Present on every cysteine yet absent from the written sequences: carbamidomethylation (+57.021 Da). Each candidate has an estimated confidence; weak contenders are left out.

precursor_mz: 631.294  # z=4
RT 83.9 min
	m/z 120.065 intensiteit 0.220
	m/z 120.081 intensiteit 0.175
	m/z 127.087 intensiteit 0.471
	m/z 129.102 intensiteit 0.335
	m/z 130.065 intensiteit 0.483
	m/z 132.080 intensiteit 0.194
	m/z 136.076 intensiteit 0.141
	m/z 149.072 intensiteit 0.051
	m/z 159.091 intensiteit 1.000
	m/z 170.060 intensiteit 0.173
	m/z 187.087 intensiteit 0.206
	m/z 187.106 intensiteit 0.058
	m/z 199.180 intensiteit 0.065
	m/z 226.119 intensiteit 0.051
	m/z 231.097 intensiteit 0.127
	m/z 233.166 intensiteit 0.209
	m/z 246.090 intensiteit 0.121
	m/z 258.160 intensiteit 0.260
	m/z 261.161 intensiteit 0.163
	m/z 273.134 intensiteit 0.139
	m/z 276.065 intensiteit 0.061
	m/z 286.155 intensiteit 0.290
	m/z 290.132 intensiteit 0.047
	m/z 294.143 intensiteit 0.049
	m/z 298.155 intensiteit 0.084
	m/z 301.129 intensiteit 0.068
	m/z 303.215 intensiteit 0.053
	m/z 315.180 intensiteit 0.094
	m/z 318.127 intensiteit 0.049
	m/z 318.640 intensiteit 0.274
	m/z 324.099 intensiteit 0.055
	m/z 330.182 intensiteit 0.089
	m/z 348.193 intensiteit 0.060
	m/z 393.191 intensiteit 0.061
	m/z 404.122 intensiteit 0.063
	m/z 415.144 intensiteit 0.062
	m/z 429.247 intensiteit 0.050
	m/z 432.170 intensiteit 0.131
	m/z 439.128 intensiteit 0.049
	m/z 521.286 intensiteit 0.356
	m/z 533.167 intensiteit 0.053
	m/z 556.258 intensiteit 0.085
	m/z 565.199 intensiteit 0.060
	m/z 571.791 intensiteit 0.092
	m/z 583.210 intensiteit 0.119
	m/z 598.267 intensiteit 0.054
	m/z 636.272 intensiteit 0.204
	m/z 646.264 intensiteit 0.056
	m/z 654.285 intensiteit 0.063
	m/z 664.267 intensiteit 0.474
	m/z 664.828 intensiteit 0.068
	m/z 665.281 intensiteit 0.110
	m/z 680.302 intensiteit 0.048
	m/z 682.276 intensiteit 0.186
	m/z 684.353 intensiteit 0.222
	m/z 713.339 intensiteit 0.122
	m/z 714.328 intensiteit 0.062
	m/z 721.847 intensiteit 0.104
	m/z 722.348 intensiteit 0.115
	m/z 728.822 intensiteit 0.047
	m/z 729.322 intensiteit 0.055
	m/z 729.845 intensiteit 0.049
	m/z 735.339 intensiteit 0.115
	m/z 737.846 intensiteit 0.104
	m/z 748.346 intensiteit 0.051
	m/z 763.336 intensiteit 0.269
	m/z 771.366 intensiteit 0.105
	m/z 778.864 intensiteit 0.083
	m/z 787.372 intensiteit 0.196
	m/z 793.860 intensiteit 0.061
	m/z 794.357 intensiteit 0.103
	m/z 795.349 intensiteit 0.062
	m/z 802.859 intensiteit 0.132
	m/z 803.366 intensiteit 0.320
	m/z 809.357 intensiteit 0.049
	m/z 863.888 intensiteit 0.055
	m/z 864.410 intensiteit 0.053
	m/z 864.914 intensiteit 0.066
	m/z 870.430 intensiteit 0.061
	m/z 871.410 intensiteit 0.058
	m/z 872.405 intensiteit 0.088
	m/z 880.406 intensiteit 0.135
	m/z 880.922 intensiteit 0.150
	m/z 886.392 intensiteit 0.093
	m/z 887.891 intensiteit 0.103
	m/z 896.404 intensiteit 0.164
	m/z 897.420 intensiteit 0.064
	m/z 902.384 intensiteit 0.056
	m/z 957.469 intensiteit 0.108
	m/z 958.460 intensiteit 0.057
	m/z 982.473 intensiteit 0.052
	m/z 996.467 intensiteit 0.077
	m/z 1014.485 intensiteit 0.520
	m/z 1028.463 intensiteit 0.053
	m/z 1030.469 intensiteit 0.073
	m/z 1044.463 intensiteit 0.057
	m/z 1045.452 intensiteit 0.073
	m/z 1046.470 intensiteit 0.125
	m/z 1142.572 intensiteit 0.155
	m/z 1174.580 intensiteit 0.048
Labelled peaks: 303.215 y2, 521.286 y4, 684.353 y5, 870.430 y6, 957.469 y7, 1014.485 y8, 1142.572 y9, 571.791 y9(2+), 664.828 y10(2+), 721.847 y11(2+), 787.372 y12(2+), 880.406 y13(2+), 565.199 b6, 664.267 b7, 763.336 b8, 129.102 y1-H2O, 996.467 y8-H2O, 713.339 y11-NH3(2+), 778.864 y12-NH3(2+), 871.410 y13-H2O(2+), 646.264 b7-H2O, 682.276 b12-NH3(2+), 636.272 a7, 735.339 a8, 432.170 int WMN, 136.076 Imm-Y, 159.091 Imm-W, 722.348 y11(2+) M+1
Possible sequences: {"HGT[-18.0106]DDGVVWMNWKGSWYSMRK": "30%", "HGTD[-18.0106]DGVVWMNWKGSWYSMRK": "20%", "HGTDD[-18.0106]GVVWMNWKGSWYSMRK": "20%"}
Localization is not certain.

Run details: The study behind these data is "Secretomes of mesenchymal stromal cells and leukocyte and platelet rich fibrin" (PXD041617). Sample from Homo sapiens. Conditions of this sample: material: L-PRF conditioned medium; extract: conditioned medium, 3 kDa ultrafiltration. Protease: trypsin. Measured on LTQ Orbitrap Elite (HCD).